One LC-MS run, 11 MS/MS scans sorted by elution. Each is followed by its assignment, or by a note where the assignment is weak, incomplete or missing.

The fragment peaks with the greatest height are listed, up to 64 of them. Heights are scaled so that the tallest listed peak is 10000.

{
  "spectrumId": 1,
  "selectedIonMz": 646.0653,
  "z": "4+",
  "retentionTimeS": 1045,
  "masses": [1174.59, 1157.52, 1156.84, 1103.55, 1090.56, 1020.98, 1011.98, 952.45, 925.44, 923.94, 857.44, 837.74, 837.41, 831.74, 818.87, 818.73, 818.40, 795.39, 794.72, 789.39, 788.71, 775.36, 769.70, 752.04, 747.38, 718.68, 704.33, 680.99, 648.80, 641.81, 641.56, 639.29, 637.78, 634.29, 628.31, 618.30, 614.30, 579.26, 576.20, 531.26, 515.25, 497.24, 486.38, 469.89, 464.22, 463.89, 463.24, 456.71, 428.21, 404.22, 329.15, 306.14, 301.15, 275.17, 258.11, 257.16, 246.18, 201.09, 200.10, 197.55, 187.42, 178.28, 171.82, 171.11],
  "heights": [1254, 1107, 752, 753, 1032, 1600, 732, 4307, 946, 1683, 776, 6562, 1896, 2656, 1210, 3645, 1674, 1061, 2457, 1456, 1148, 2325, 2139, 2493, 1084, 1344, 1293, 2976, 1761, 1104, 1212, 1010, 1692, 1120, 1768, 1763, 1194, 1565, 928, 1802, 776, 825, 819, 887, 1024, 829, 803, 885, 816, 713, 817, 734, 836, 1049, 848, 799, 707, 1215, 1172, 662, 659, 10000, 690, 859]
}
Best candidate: AGAEVIHGPLNDIHTSGHGGQEEQK (0.99)
Modifications: none | Theoretical neutral mass: 2580.2317 Da | Precursor error: +0.2 ppm | Measured neutral mass: 2580.232 Da
Fragment ions:
m/z 200.10: b3
m/z 201.09: internal AE
m/z 257.16: y2-H2O
m/z 258.11: internal QE
m/z 275.17: y2
m/z 301.15: a4
m/z 329.15: b4
m/z 404.22: y3
m/z 428.21: b5
m/z 456.71: y8^2
m/z 469.89: y13^3
m/z 515.25: y4-H2O
m/z 579.26: y11^2
m/z 628.31: y24^4
m/z 641.56: prec-H2O^4
m/z 641.81: prec-NH3^4
m/z 680.99: y19^3
m/z 704.33: y13^2
m/z 718.68: y20^3
m/z 769.70: b23^3
m/z 775.36: y7
m/z 794.72: y22^3
m/z 818.40: y23^3
m/z 818.73: y23^3 isotope
m/z 818.87: y15^2
m/z 837.41: y24^3
m/z 923.94: y17^2
m/z 952.45: y18^2
m/z 1011.98: y19-H2O^2
m/z 1020.98: y19^2
m/z 1157.52: y11
m/z 1174.59: b12

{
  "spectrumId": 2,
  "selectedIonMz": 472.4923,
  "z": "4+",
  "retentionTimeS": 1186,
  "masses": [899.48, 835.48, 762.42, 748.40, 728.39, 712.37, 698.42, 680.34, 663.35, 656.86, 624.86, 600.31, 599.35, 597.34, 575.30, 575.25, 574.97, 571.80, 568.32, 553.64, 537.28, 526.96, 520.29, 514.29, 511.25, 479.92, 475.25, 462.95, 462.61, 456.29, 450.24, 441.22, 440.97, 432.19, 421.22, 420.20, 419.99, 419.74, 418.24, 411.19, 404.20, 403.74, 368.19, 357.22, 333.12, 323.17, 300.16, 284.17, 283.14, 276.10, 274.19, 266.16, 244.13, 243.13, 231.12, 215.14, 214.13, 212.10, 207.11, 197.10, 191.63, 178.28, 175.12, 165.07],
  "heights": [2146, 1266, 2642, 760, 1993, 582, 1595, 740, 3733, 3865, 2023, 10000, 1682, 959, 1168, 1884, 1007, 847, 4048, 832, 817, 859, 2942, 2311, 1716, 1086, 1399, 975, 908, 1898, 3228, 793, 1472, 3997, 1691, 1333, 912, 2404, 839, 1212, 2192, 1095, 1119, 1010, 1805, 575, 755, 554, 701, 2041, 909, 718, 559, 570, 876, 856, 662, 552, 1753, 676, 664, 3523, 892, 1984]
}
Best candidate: MQGVEISDKHIEVM(+15.99)VR (0.99)
Modifications: oxidation on M14 | Theoretical neutral mass: 1885.9390 Da | Precursor error: +0.6 ppm | Measured neutral mass: 1885.940 Da
Fragment ions:
m/z 175.12: y1
m/z 274.19: y2
m/z 357.22: y3-CH4SO
m/z 404.20: y3-NH3
m/z 418.24: y7-CH4SO^2
m/z 421.22: y3
m/z 450.24: y7^2
m/z 456.29: y4-CH4SO
m/z 514.29: y8^2
m/z 520.29: y4
m/z 571.80: y9^2
m/z 663.35: y11-NH3^2
m/z 698.42: y6-CH4SO
m/z 762.42: y6
m/z 835.48: y7-CH4SO
m/z 899.48: y7

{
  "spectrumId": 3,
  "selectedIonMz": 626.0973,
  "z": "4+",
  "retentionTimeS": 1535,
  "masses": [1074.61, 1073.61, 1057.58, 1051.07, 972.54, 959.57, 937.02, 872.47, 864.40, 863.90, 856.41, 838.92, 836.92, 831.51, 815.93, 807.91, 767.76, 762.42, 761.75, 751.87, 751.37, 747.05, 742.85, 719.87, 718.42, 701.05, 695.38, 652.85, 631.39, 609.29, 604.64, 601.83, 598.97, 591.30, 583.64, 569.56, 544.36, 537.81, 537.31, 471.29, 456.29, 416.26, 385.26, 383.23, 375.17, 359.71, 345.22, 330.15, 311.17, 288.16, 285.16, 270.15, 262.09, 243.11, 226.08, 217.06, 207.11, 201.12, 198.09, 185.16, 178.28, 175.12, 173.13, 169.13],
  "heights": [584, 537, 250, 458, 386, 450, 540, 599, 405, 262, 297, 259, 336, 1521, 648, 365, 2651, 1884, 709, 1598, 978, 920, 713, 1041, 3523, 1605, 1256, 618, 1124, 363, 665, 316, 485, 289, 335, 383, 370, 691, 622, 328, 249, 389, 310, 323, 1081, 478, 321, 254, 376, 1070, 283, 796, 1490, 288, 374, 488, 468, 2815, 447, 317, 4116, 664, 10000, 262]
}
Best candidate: SISLGTAKINVNTENQISSAKAVR (0.99)
Modifications: none | Theoretical neutral mass: 2500.3609 Da | Precursor error: -0.3 ppm | Measured neutral mass: 2500.360 Da
Fragment ions:
m/z 173.13: a2
m/z 175.12: y1
m/z 201.12: b2
m/z 243.11: internal NQ
m/z 270.15: b3-H2O
m/z 288.16: b3
m/z 345.22: y3
m/z 359.71: y7^2
m/z 383.23: b4-H2O
m/z 416.26: y8^2
m/z 456.29: y4-NH3
m/z 537.31: y10^2
m/z 537.81: y10^2 isotope
m/z 544.36: y5
m/z 601.83: y11^2
m/z 631.39: y6
m/z 701.05: y20^3
m/z 718.42: y7
m/z 767.76: y22^3
m/z 815.93: y15^2
m/z 831.51: y8
m/z 872.47: y16^2
m/z 959.57: y9
m/z 1051.07: y20^2
m/z 1073.61: y10
m/z 1074.61: y10 isotope

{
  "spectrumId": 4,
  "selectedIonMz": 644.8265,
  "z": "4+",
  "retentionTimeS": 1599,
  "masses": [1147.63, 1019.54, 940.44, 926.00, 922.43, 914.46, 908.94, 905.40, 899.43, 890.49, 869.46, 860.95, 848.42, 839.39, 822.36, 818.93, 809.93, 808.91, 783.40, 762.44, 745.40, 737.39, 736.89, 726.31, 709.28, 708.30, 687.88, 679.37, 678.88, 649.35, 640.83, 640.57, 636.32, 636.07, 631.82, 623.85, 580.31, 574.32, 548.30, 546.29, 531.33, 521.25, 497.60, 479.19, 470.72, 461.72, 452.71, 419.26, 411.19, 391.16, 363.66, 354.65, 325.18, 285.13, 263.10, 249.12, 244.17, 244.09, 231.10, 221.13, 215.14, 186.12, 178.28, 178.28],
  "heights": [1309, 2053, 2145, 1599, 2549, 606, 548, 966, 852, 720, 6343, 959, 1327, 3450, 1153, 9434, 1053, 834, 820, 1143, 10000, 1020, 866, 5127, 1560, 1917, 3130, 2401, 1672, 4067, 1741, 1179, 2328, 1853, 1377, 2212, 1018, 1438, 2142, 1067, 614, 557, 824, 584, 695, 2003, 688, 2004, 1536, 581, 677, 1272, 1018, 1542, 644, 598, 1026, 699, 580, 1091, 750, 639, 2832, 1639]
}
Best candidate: QTHETELTFDQVKEQLTESGKK (0.99)
Modifications: none | Theoretical neutral mass: 2575.2766 Da | Precursor error: +0.1 ppm | Measured neutral mass: 2575.277 Da
Fragment ions:
m/z 186.12: internal GK
m/z 215.14: internal LT
m/z 221.13: internal TF-CO
m/z 231.10: internal ET
m/z 244.09: internal DQ
m/z 249.12: internal TF
m/z 263.10: internal FD
m/z 325.18: y6^2
m/z 354.65: b6-H2O^2
m/z 363.66: b6^2
m/z 391.16: internal FDQ
m/z 411.19: b7-H2O^2
m/z 419.26: y4
m/z 461.72: b8-H2O^2
m/z 470.72: b8^2
m/z 479.19: b4-NH3
m/z 546.29: y14^3
m/z 548.30: y5
m/z 574.32: y10^2
m/z 623.85: y11^2
m/z 640.57: prec-NH3^4
m/z 640.83: prec-NH3^4 isotope
m/z 649.35: y6
m/z 678.88: y12-H2O^2
m/z 679.37: y12-NH3^2
m/z 687.88: y12^2
m/z 708.30: b6-H2O
m/z 709.28: b6-NH3
m/z 726.31: b6
m/z 736.89: y13-NH3^2
m/z 737.39: y13-NH3^2 isotope
m/z 745.40: y13^2
m/z 762.44: y7
m/z 809.93: y14-H2O^2
m/z 818.93: y14^2
m/z 822.36: b7-NH3
m/z 839.39: b7
m/z 860.95: y15-NH3^2
m/z 869.46: y15^2
m/z 890.49: y8
m/z 899.43: b15-NH3^2
m/z 922.43: b8-H2O
m/z 926.00: y16^2
m/z 940.44: b8
m/z 1019.54: y9
m/z 1147.63: y10

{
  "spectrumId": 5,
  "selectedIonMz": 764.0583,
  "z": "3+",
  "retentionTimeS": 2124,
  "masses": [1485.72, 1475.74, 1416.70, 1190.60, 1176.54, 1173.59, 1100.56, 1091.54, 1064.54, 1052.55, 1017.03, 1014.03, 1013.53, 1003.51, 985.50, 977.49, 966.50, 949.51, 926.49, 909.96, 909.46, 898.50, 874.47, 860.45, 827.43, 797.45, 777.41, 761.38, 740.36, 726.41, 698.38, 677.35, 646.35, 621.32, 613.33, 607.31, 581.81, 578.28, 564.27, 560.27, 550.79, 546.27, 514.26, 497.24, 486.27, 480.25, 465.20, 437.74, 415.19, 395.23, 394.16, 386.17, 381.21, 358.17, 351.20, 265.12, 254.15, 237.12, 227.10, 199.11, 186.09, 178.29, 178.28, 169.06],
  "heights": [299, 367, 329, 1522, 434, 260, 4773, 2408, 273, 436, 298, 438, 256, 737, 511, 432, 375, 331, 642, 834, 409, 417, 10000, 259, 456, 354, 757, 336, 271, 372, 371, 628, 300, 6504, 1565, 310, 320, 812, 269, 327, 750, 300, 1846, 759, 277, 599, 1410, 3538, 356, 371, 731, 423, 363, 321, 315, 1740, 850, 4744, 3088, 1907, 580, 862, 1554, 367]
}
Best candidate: TYEAIVKGENVPEPGVPESFK (0.90)
Modifications: none | Theoretical neutral mass: 2289.1529 Da | Precursor error: +0.1 ppm | Measured neutral mass: 2289.153 Da
Fragment ions:
m/z 237.12: a2
m/z 265.12: b2
m/z 381.21: y3
m/z 394.16: b3
m/z 465.20: b4
m/z 560.27: b5-H2O
m/z 578.28: b5
m/z 607.31: y5
m/z 677.35: b6
m/z 860.45: y8
m/z 1013.53: y19^2
m/z 1014.03: y19^2 isotope
m/z 1485.72: y14

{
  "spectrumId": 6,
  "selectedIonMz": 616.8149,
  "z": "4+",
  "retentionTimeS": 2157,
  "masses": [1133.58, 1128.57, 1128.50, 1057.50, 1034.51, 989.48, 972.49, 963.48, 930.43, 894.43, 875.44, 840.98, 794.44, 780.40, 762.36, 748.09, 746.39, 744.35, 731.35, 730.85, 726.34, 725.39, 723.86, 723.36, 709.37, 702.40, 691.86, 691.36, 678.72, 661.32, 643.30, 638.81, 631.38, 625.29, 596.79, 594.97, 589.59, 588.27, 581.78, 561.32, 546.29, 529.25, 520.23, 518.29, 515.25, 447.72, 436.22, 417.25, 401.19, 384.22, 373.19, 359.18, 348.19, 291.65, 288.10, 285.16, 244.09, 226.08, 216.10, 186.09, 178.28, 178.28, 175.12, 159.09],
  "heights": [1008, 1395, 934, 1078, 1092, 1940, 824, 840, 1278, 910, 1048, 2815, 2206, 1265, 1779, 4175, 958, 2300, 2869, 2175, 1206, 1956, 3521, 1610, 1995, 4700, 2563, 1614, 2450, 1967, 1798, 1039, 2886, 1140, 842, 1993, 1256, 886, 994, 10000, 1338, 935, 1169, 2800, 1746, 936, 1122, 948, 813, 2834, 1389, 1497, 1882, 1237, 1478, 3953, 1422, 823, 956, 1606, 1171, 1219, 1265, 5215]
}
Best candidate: VGQVANYDKLTLDVWTDGSTGPK (0.90)
Modifications: none | Theoretical neutral mass: 2463.2282 Da | Precursor error: +0.9 ppm | Measured neutral mass: 2463.230 Da
Fragment ions:
m/z 159.09: Imm-W
m/z 285.16: b3
m/z 384.22: b4
m/z 515.25: y10-H2O^2
m/z 546.29: y6
m/z 643.30: y7-H2O
m/z 661.32: y7
m/z 709.37: b13^2
m/z 744.35: y8-H2O
m/z 762.36: y8
m/z 930.43: y9-H2O

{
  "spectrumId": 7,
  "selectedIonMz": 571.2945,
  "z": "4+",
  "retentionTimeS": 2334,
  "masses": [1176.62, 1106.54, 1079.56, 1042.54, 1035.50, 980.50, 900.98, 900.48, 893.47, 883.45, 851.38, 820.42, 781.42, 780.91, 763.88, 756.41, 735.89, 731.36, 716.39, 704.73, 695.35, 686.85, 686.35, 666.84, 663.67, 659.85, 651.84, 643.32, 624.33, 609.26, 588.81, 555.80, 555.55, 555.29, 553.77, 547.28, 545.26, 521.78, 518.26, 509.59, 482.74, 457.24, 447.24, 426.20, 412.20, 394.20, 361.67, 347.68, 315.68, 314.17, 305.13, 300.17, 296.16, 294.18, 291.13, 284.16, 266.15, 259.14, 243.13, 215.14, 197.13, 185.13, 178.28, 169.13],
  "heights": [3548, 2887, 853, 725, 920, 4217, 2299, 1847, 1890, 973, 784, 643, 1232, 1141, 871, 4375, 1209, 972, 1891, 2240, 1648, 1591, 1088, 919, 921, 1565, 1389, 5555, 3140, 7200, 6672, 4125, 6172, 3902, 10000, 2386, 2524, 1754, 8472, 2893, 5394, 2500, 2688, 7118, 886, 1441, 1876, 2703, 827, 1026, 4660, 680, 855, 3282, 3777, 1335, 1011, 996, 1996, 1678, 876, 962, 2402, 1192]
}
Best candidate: KEHDFLNLLHLANNDVDFK (0.85)
Modifications: none | Theoretical neutral mass: 2281.1491 Da | Precursor error: -0.1 ppm | Measured neutral mass: 2281.149 Da
Fragment ions:
m/z 294.18: y2
m/z 426.20: y7^2
m/z 518.26: y9^2
m/z 547.28: b9-NH3^2
m/z 555.80: b9^2
m/z 624.33: b10^2
m/z 643.32: y11^2
m/z 663.67: b17^3
m/z 716.39: b12^2
m/z 851.38: y7
m/z 1035.50: y9

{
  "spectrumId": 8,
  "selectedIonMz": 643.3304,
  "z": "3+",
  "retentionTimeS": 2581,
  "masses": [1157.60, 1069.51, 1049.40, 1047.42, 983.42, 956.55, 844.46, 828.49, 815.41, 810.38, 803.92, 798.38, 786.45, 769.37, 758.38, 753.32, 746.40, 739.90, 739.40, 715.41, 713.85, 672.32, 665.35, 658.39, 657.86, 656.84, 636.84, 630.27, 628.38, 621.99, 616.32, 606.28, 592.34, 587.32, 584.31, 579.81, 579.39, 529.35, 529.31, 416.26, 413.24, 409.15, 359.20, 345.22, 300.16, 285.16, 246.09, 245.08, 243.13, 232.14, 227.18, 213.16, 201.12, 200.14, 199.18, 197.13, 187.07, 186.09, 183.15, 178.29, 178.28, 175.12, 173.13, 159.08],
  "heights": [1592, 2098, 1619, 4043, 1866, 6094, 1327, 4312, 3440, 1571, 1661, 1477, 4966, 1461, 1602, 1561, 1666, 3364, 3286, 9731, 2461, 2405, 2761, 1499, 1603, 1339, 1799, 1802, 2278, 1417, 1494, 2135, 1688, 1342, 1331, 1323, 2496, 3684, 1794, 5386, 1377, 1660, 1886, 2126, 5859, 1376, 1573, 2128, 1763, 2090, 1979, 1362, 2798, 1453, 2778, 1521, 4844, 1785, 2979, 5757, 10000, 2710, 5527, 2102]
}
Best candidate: GEILADGPSMELGELALGR (0.99)
Modifications: none | Theoretical neutral mass: 1926.9721 Da | Precursor error: -1.4 ppm | Measured neutral mass: 1926.969 Da
Fragment ions:
m/z 159.08: a2
m/z 175.12: y1
m/z 187.07: b2
m/z 232.14: y2
m/z 300.16: b3
m/z 345.22: y3
m/z 413.24: b4
m/z 416.26: y4
m/z 529.35: y5
m/z 636.84: y12^2
m/z 658.39: y6
m/z 665.35: y13^2
m/z 713.85: y14-H2O^2
m/z 715.41: y7
m/z 758.38: y15^2
m/z 828.49: y8
m/z 1157.60: y11-H2O

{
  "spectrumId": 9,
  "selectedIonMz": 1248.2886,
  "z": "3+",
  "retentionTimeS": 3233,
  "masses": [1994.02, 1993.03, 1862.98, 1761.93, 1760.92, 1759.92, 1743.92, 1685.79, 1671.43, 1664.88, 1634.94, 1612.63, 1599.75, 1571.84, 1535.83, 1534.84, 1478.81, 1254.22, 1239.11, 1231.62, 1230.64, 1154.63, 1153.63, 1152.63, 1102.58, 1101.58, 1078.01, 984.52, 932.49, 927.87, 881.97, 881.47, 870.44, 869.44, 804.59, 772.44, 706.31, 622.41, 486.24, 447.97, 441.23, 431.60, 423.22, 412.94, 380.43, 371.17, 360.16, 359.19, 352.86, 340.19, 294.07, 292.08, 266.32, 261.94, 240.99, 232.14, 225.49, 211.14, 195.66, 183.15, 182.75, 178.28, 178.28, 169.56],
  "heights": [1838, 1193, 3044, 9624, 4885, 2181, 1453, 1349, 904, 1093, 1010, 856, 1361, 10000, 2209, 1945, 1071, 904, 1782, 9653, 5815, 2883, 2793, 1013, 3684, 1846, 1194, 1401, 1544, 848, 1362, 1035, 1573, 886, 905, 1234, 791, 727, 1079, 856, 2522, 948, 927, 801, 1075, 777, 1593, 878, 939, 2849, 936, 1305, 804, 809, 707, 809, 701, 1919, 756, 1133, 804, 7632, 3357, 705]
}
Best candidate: no reliable match
Measured neutral mass: 3741.844 Da

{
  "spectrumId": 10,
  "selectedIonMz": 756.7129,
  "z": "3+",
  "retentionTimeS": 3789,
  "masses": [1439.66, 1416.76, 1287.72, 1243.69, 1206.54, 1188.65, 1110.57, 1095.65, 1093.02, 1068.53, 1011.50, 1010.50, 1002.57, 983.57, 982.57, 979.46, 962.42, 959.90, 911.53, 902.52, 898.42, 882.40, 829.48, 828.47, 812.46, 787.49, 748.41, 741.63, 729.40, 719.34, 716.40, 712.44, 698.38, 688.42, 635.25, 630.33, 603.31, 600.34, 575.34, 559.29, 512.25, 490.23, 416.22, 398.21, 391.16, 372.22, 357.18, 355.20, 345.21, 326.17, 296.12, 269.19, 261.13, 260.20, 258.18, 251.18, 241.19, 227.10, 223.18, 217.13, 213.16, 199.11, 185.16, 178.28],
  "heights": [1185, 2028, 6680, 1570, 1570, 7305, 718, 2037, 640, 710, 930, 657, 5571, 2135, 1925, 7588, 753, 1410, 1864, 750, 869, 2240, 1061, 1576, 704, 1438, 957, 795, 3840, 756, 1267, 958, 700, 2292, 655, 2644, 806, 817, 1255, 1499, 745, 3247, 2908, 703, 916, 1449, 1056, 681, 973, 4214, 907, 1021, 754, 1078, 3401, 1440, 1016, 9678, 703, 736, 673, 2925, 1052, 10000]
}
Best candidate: LVFNEILPESFPYMNEPTK (0.90)
Modifications: none | Theoretical neutral mass: 2267.1184 Da | Precursor error: -0.7 ppm | Measured neutral mass: 2267.117 Da
Fragment ions:
m/z 185.16: a2
m/z 213.16: b2
m/z 345.21: y3
m/z 490.23: y8^2
m/z 603.31: b5
m/z 716.40: b6
m/z 719.34: y6
m/z 812.46: b7-NH3
m/z 829.48: b7
m/z 882.40: y7
m/z 979.46: y8
m/z 1439.66: y12

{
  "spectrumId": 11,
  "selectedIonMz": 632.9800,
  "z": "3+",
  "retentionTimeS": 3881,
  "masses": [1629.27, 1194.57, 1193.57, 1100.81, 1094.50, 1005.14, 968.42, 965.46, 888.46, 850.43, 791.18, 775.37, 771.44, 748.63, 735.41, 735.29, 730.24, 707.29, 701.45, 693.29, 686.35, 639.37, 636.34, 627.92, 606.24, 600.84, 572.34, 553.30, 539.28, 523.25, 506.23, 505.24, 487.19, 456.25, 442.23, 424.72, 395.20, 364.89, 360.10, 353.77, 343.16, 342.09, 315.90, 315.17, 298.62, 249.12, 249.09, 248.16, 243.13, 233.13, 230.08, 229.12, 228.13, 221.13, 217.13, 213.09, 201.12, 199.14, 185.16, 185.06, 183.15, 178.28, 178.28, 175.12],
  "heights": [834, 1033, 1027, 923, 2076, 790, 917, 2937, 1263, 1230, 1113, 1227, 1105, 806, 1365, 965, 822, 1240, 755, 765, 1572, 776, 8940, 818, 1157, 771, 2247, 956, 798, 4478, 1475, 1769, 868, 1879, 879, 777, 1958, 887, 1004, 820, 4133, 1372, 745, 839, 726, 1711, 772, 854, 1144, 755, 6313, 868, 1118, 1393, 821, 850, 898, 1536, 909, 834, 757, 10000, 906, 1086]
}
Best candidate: DNLLTFVEDDVIQM(+15.99)TK (0.99)
Modifications: oxidation on M14 | Theoretical neutral mass: 1895.9186 Da | Precursor error: -0.2 ppm | Measured neutral mass: 1895.918 Da
Fragment ions:
m/z 201.12: internal VE-CO
m/z 221.13: internal TF-CO
m/z 228.13: internal NL
m/z 229.12: internal VE
m/z 230.08: b2
m/z 248.16: y2
m/z 249.09: internal M(+15.99)T
m/z 249.12: internal TF
m/z 315.17: a3
m/z 342.09: internal EDD-H2O
m/z 343.16: b3
m/z 360.10: internal EDD
m/z 395.20: y3
m/z 456.25: b4
m/z 505.24: y4-H2O
m/z 506.23: y4-NH3
m/z 523.25: y4
m/z 539.28: b5-H2O
m/z 572.34: y5-CH4SO
m/z 636.34: y5
m/z 686.35: b6-H2O
m/z 735.41: y6
m/z 850.43: y7
m/z 965.46: y8
m/z 1094.50: y9
m/z 1193.57: y10
m/z 1194.57: y10 isotope

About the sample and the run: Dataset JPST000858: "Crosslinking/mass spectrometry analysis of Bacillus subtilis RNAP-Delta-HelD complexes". Crosslinking mass spectrometry was used to probe how binding of the delta subunit and HelD reshapes Bacillus subtilis RNA polymerase. RNAP purified from a helD/rpoE deletion strain was assembled alone, with delta, with HelD, or with both. Each complex was crosslinked with sulfo-SDA and analysed unfractionated and as size-exclusion fractions enriched for crosslinked peptides. Conditions of this sample: organism: Bacillus subtilis; material: purified RNA polymerase complex; genotype: RNAP from helD and rpoE (delta) deletion strain; treatment: none (RNAP alone); extract: SEC-enriched crosslinked peptides; fraction: SEC fraction 7. Digest: trypsin. The peptides were measured on Orbitrap Fusion Lumos.